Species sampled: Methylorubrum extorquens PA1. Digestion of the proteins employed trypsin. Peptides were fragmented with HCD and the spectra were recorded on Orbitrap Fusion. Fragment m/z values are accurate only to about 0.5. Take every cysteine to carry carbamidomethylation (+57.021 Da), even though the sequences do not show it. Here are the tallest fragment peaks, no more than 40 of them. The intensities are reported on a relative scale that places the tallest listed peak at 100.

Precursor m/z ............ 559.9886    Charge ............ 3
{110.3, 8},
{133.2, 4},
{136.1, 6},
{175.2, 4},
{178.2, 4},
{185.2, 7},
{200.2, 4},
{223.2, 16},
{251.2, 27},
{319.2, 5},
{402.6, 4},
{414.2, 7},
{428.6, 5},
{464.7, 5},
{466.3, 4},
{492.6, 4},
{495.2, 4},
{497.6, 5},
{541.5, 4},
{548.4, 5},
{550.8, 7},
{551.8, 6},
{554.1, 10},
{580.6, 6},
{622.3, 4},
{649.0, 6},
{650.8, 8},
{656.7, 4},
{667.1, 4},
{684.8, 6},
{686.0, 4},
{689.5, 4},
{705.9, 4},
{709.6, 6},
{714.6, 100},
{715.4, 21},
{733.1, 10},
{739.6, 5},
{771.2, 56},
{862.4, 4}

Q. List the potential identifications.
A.
- HLGAAQANLLSGTLRR	0.99

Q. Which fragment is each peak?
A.
175.2  y1
223.2  a2
251.2  b2
495.2  b10(2+)
550.8  y10(2+)
554.1  parent-H2O(3+)
650.8  y12(2+)
689.5  y6
714.6  y14(2+)
771.2  y15(2+)

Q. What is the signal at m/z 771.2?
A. Assignment for m/z 771.2: y15(2+), i.e. the last 15 residues (LGAAQANLLSGTLRR), charge 2+.

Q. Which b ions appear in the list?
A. b2 and b10.

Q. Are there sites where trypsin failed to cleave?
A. 1, on the C-terminal side of R15.